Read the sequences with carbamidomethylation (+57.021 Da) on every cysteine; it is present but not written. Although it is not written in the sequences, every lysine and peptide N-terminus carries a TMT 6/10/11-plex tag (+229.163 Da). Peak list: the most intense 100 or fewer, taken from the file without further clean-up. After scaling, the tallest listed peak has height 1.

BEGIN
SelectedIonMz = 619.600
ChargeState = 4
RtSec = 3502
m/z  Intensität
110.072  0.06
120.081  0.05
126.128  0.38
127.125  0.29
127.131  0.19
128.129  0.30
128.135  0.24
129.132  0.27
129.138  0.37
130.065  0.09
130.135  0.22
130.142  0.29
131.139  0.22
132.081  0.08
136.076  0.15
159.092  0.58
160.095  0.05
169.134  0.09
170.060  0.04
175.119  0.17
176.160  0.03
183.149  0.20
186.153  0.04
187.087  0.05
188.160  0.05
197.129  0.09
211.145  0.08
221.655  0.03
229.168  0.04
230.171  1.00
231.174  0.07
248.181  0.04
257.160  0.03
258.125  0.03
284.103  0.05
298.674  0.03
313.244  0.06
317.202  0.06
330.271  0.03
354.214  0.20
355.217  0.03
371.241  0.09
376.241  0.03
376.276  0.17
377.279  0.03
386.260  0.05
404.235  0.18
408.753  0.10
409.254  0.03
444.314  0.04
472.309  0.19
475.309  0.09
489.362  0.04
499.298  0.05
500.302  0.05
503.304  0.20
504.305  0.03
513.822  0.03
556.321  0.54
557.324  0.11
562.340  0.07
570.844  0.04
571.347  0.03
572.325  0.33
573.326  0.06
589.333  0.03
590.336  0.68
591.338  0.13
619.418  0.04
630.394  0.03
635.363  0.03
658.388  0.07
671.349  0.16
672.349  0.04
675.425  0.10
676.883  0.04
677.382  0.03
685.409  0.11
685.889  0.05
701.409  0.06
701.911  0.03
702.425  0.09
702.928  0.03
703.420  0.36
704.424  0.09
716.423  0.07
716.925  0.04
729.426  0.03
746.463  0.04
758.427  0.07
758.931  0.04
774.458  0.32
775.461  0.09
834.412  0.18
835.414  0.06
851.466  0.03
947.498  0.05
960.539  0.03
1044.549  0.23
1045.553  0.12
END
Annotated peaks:
mz,ion
175.119,y1 +R
371.241,y3 +PV
499.298,y5 +GA
556.321,y6 +G
671.349,y7 +D
834.412,y8 +Y
947.498,y9 +I
1044.549,y10 +P
701.409,y11++ +K
758.427,y12++ +N
851.466,y13++ +W
317.202,b1 +S
404.235,b2 +S
503.304,b3 +V
590.336,b4 +S
703.420,b5 +L
774.458,b6 +A
960.539,b7 +W
716.423,b9++ +NK
257.160,y2-NH3
354.214,y3-NH3
572.325,b4-H2O
685.409,b5-H2O
376.241,a2
475.309,a3
562.340,a4
675.425,a5
746.463,a6
169.134,PV-CO internal
183.149,PI-CO internal
197.129,PV internal
211.145,PI internal
258.125,AW internal
444.314,NK-CO internal
472.309,NK internal
658.388,WNK internal
729.426,AWNK internal
136.076,immonium Y
159.092,immonium W
230.171,tag ion
126.128,reporter ion
127.125,reporter ion
127.131,reporter ion
128.129,reporter ion
128.135,reporter ion
129.132,reporter ion
129.138,reporter ion
130.135,reporter ion
130.142,reporter ion
131.139,reporter ion
160.095,immonium W isotope
231.174,tag ion isotope
355.217,y3-NH3 isotope
504.305,b3 isotope
557.324,y6 isotope
573.326,b4-H2O isotope
591.338,b4 isotope
672.349,y7 isotope
701.911,y11++ isotope
704.424,b5 isotope
716.925,b9++ isotope
758.931,y12++ isotope
775.461,b6 isotope
835.414,y8 isotope
1045.553,y10 isotope
Best hit: SSVSLAWNKPIYDGGAPVR 99%
Chemical formula: C107[13C]8H181N27[15N]2O31
Calculated mass: 2474.3687 Da
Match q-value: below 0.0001
Precursor neutral mass: 2474.371 Da

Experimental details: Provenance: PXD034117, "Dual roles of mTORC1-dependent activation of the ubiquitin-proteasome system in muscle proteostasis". organism=Mus musculus. Recorded for this sample: material: skeletal muscle. The proteins were cleaved with trypsin. Recorded on Q Exactive HF.